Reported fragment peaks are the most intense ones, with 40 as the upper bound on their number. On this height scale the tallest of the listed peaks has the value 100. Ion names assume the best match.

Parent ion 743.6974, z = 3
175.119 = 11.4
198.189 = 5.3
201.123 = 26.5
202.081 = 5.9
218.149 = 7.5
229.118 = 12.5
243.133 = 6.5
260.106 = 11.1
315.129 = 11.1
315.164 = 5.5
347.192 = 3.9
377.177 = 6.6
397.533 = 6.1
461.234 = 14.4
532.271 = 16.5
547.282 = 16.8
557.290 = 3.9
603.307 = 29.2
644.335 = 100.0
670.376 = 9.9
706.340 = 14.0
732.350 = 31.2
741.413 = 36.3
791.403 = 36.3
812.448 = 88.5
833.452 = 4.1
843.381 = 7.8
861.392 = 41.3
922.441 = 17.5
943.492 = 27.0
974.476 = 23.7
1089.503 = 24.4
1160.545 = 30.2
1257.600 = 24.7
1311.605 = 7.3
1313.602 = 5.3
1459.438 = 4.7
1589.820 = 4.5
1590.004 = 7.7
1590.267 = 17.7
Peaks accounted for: y1 = 175.119 | a2 = 201.123 | SGG internal = 202.081 | b2 = 229.118 | SNI internal = 315.164 | y3 = 377.177 | y5 = 547.282 | y6 = 644.335 | b6 = 706.340 | y7 = 791.403 | y8 = 922.441 | y13 = 1311.605
Putative peptide: DLYSNIVLSGGSTMFPGISDR, 90%
Formula: C97H153N25O33S | Calculated monoisotopic mass: 2228.0783 Da | Mass error: -3.6 ppm | Share of listed intensity explained: 34% | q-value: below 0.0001 | Residues the ladder does not order: D1-L2, Y3-I6, V7-L8, S9-T13, G17-I18, S19-D20
Probable co-eluting peptide: KLEADLAAMQADLEEAANEAK (3+, m/z 744.36): y2 = 218.149 | y3 = 347.192 | y4 = 461.234 | y5 = 532.271 | b5 = 557.290 | y6 = 603.307 | b6 = 670.376 | y7 = 732.350 | b7 = 741.413 | b8 = 812.448 | y8 = 861.392 | b9 = 943.492 | y9 = 974.476 | y10 = 1089.503 | y11 = 1160.545

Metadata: Organism(s): Schistosoma mansoni. Recorded for this sample: material: esophageal fragment of adult worm; time: adult, 45 days after mouse infection. Peptides were generated by digestion with trypsin. MS instrument: Q Exactive HF.